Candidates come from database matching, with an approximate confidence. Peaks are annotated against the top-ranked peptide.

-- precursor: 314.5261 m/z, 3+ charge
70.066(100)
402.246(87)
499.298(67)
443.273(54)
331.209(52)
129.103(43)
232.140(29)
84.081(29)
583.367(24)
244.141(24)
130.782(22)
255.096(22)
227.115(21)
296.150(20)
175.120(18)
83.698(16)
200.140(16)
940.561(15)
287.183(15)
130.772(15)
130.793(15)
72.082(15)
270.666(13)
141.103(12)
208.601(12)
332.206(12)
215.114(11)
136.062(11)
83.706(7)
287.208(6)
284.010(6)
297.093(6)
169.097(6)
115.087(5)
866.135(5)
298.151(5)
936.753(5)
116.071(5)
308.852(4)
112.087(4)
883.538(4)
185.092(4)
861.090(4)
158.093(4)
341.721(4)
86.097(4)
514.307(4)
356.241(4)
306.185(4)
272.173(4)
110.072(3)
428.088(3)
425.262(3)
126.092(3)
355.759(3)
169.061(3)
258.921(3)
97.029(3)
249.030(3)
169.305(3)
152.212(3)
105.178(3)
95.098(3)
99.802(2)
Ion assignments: y1 +R at 175.120, y2 +G at 232.140, y3 +V at 331.209, y4 +A at 402.246, y5 +P at 499.298, b2 +SR at 244.141, b3²⁺ +A at 158.093, b4 +K at 443.273, b5²⁺ +P at 270.666, b6²⁺ +A at 306.185, y2-NH3 at 215.114, b2-NH3 at 227.115, b3-NH3 at 298.151, b4-H2O at 425.262, a3 at 287.183, prec-NH3³⁺ at 308.852, int PA-CO at 141.103, int PA at 169.097, int AK at 200.140, int RAK at 356.241, imm P at 70.066, imm V at 72.082, imm K-NH3 at 84.081, imm R-NH3 at 112.087
ID: SRAKPAVGR
How sure: 99%
Formula: C39H72N16O11
Monoisotopic mass: 940.5566 Da
Mass error: -0.2 ppm
Bond coverage: 7 of 8
From protein: Intraflagellar transport protein 56 (IFT56, A0AVF1)
Residues: 4-12
Taxon: Homo sapiens
Observed mass: 940.556 Da
Stretches of unproven order: S1-R2

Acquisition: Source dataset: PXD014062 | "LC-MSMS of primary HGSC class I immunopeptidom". Species of origin: Homo sapiens. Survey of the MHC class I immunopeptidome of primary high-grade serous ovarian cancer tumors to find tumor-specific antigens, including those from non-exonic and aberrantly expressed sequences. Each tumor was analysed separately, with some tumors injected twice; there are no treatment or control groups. The analysis was done without digesting the sample with a protease. Recorded on Q Exactive HF.